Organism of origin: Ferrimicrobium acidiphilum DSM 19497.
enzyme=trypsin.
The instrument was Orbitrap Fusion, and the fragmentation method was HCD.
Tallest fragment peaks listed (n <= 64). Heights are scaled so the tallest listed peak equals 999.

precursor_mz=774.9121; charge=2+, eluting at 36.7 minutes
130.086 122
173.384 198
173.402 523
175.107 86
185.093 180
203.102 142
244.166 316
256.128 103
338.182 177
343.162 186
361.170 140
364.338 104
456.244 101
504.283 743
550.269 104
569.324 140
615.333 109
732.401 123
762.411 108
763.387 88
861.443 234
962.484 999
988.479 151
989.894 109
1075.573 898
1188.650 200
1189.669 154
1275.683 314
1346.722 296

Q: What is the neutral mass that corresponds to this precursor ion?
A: The expression (m/z − 1.00728) × 2 evaluates to 1547.810 Da.

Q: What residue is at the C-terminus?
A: Lysine, symbol K.

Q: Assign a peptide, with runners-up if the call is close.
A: {"TTASLITQ(deam)LDPYPK": "confident, 99%"}

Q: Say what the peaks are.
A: 130.09 y1-NH3; 175.11 a2; 185.09 b2-H2O; 203.10 b2; 244.17 y2; 256.13 b3-H2O; 343.16 b4-H2O; 361.17 b4; 456.24 b5-H2O; 504.28 y4; 569.32 b6-H2O; 732.40 y6; 861.44 y7; 962.48 y8; 1075.57 y9; 1188.65 y10; 1275.68 y11; 1346.72 y12

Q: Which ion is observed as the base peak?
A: At m/z 962.484 the ion is y8, which denotes the last 8 residues (TQLDPYPK), charge 1+.

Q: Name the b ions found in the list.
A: b2 and b4.

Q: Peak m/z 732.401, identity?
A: m/z 732.401 corresponds to y6, i.e. the last 6 residues (LDPYPK), charge 1+.

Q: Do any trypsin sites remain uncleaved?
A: The peptide contains none.